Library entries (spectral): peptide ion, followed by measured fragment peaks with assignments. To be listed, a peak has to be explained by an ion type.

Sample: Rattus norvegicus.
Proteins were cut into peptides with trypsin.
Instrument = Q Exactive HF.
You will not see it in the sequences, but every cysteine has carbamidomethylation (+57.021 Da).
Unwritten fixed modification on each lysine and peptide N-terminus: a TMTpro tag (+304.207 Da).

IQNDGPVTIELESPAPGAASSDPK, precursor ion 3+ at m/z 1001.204
-----
[141.102,2] = int PA-CO
[155.081,5] = int GP
[169.097,2] = int PA
[169.133,5] = int PV-CO
[185.092,2] = int SP
[187.144,5] = int TI-CO
[197.128,3] = int PV
[215.139,7] = int TI
[225.123,2] = int IE-H2O
[226.119,10] = int APG
[243.134,7] = int IE
[256.129,2] = int SPA
[297.156,8] = int APGA
[305.214,3] = cleaved tag
[344.181,7] = int TIE
[384.188,3] = int PGAAS
[394.208,2] = int PAPGA
[418.298,9] = b1
[451.320,7] = y1
[546.362,14] = b2
[548.373,100] = y2
[660.400,7] = b3
[663.400,8] = y3
[750.432,10] = y4
[775.427,28] = b4
[832.448,44] = b5
[837.463,18] = y5
[908.501,15] = y6
[929.500,8] = b6
[979.542,4] = y7
[1011.543,2] = b7-NH3
[1028.569,45] = b7
[1036.559,5] = y8
[1111.606,47] = b8-H2O
[1115.602,5] = y9-H2O
[1129.617,36] = b8
[1133.612,79] = y9
[1204.650,7] = y10
[1224.690,30] = b9-H2O
[1242.702,15] = b9
[1301.703,29] = y11
[1353.733,4] = b10-H2O
[1371.744,23] = b10
[1388.734,8] = y12
[1484.828,7] = b11
[1613.871,8] = b12
[1682.890,4] = b13-H2O
[1700.903,5] = b13
[1868.993,3] = b15
-----
Match probability: 99%

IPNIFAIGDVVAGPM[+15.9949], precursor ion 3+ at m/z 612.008
-----
[120.081,73] = immonium F
[155.081,8] = int GP
[157.134,3] = int AI-CO
[166.053,10] = y1
[171.113,2] = int IG
[185.128,2] = int AI
[191.118,2] = int FA-CO
[199.108,8] = y2-CH4SO
[212.103,6] = int PN
[219.113,3] = int FA
[226.118,2] = int AGP
[245.095,1] = y2-H2O
[256.129,3] = y3-CH4SO
[263.106,66] = y2
[272.124,4] = int GDV
[286.140,5] = int IGD
[305.214,3] = cleaved tag
[320.127,39] = y3
[325.187,2] = int PNI
[357.177,3] = int AIGD
[371.191,2] = int GDVV
[385.208,2] = int IGDV
[390.304,6] = a1
[391.165,17] = y4
[418.298,55] = b1
[490.233,4] = y5
[515.351,4] = b2
[601.399,3] = a3
[629.394,100] = b3
[714.483,12] = a4
[742.478,91] = b4
[889.546,22] = b5
[943.554,3] = b6-NH3
[960.583,24] = b6
[1245.716,2] = b9
-----
Match probability: 99%